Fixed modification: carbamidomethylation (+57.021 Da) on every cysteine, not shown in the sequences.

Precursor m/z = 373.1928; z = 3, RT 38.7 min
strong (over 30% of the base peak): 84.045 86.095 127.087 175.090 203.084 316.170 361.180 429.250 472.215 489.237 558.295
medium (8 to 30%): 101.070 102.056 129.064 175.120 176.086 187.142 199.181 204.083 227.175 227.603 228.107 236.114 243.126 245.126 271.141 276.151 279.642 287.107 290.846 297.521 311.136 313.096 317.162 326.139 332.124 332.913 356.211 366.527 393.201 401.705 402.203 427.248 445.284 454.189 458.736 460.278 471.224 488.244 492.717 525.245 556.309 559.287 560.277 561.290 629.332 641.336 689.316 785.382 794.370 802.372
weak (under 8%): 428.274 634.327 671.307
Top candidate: AMILEAQGER (confidence 99%)
Formula: C46H80N14O16S | Calculated monoisotopic mass: 1116.5597 Da | Matched intensity: 56% | Organism: Haloferax mediterranei | Precursor neutral mass: 1116.557 Da | Order not shown by the fragments: A1-M2, G8-E9
Interpreted peaks:
- 84.045: immonium E-H2O
- 86.095: immonium L/I
- 101.070: immonium Q
- 102.056: immonium E
- 175.090: a2
- 175.120: y1
- 199.181: internal IL-CO
- 203.084: b2
- 227.175: internal IL
- 245.126: y4²⁺
- 316.170: b3
- 361.180: y3
- 401.705: y7²⁺
- 429.250: b4
- 471.224: y4-H2O
- 472.215: y4-NH3
- 489.237: y4
- 558.295: b5
- 559.287: p²⁺
- 560.277: y5
- 629.332: b6
- 671.307: y6-H2O
- 689.316: y6
- 785.382: y7-NH3

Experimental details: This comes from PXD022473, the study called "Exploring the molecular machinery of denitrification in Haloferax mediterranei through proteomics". The biological material was derived from Haloferax mediterranei ATCC 33500. Experimental condition: strain: R-4 (ATCC 33500); material: membrane fraction (detergent micelles); genotype: wild type; treatment: anaerobic with 50 mM nitrate (denitrifying); time: 6 days anaerobic incubation; medium: 20% salt water with 0.5% yeast extract; extract: Triton X-100 solubilised membrane proteins; method: reversed-phase peptide LC, positive ESI QTOF, Auto MS/MS. Digestion: trypsin. Which fragmentation method? CID.